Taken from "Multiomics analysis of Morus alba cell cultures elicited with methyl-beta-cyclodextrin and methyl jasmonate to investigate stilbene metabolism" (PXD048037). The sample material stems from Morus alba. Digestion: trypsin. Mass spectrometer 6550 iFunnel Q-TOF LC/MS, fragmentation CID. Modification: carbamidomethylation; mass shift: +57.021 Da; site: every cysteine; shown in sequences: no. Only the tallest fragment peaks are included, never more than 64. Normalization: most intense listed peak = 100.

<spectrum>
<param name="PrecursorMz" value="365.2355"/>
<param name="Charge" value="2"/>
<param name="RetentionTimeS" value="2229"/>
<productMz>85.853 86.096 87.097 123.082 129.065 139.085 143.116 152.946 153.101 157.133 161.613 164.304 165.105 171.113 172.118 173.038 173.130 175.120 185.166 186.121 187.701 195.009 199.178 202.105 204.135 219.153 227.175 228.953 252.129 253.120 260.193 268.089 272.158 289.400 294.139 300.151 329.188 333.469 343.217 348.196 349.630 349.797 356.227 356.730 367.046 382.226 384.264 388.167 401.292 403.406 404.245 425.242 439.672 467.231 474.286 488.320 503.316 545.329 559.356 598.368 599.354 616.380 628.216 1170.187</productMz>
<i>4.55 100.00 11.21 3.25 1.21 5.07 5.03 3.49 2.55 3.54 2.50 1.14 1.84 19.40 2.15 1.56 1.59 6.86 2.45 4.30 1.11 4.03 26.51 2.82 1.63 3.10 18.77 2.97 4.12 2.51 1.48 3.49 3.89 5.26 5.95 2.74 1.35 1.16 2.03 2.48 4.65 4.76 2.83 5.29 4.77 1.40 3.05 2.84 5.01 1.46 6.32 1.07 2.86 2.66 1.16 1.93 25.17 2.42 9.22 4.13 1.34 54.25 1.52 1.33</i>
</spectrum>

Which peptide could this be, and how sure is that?
IGASLLR
Confidence in the match: 98%
Close rivals: none close

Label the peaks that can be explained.
86.096 → Imm-L/I
129.065 → internal-GA
143.116 → a2
153.101 → b2-H2O
171.113 → b2
172.118 → b2 M+1
175.120 → y1
227.175 → internal-LL
329.188 → b4
356.227 → p-H2O++
384.264 → y3-NH3
401.292 → y3
488.320 → y4
559.356 → y5
598.368 → y6-H2O
599.354 → y6-NH3
616.380 → y6

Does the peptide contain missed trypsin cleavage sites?
Zero missed sites.

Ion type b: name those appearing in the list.
b2 and b4.

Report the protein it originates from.
Peroxidase (L484_002213, W9QCN8, Morus notabilis), residues 61 to 67.

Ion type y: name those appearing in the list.
y1, y3, y4, y5 and y6.